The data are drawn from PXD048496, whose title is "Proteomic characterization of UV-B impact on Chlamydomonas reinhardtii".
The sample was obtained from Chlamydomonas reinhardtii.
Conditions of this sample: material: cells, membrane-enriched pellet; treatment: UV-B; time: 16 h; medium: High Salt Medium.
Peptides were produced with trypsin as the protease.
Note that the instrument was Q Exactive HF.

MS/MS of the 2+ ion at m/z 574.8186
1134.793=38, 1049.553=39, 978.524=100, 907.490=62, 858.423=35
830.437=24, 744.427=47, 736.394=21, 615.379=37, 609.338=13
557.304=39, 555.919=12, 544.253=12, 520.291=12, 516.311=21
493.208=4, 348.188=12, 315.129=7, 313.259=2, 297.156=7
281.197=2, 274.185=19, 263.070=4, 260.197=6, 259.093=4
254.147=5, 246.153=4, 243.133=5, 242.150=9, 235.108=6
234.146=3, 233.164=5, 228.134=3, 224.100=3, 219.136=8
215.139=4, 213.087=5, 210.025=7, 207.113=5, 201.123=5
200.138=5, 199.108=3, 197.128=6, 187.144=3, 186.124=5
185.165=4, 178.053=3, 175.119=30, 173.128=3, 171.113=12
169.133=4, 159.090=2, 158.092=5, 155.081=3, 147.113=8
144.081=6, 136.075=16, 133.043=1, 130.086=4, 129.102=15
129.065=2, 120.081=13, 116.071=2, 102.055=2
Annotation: 175.119 (y1) | 516.311 (y4) | 615.379 (y5) | 744.427 (y6) | 907.490 (y7) | 978.524 (y8) | 1049.553 (y9) | 171.113 (b2) | 242.150 (b3) | 158.092 (y1-NH3) | 207.113 (internal AY-CO) | 235.108 (internal AY) | 102.055 (E immonium) | 136.075 (Y immonium)
Best match: VAAYEVEVLR
Confidence in the match: secure
Runners-up: n/a
Chemical formula: C52H85N13O16
Calculated mass: 1147.6237 Da
Explained intensity: 48%
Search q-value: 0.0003
Protein: NADPH--hemoprotein reductase (CHLRE_01g039350v5, A0A2K3E7B7)
Protein positions: 233-242
Protein's organism: Chlamydomonas reinhardtii
Precursor neutral mass: 1147.623 Da